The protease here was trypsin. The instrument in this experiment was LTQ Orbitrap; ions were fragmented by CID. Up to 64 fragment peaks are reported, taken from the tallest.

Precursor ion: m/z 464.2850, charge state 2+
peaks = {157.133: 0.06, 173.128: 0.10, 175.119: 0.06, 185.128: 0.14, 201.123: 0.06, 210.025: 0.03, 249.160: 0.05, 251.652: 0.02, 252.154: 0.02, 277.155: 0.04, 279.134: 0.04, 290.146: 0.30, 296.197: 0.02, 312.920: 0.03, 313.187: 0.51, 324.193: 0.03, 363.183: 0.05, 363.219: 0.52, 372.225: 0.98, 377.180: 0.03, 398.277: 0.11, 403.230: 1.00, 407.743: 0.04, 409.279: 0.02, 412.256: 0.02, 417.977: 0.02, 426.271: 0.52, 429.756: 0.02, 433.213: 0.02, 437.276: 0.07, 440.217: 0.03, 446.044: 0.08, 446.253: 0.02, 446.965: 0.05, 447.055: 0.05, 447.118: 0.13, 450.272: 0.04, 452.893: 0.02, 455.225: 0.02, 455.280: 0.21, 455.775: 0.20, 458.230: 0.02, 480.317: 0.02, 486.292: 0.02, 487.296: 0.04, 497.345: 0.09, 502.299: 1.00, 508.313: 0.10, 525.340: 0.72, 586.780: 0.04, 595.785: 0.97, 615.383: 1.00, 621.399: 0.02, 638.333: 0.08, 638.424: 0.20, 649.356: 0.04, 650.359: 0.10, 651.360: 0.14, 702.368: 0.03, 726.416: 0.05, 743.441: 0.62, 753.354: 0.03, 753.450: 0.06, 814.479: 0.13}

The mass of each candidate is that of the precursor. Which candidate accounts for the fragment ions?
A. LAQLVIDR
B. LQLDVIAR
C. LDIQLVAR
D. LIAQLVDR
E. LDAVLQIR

A fits best. Ion types: b and y; matched: 16 for A, 4 for B, 4 for C, 9 for D and 4 for E.

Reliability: confident, 99%
Explained peaks: 175.119 (y1 +R); 290.146 (y2 +D); 403.230 (y3 +I); 502.299 (y4 +V); 251.652 (y4^2); 615.383 (y5 +L); 743.441 (y6 +Q); 372.225 (y6^2); 814.479 (y7 +A); 407.743 (y7^2); 185.128 (b2 +LA); 313.187 (b3 +Q); 426.271 (b4 +L); 525.340 (b5 +V); 638.424 (b6 +I); 753.450 (b7 +D); 726.416 (y6-17); 363.219 (y6-18^2); 508.313 (b5-17); 621.399 (b6-17); 157.133 (a2); 398.277 (a4); 497.345 (a5); 455.280 (p-18^2); 455.775 (p-17^2); 412.256 (AQLV internal)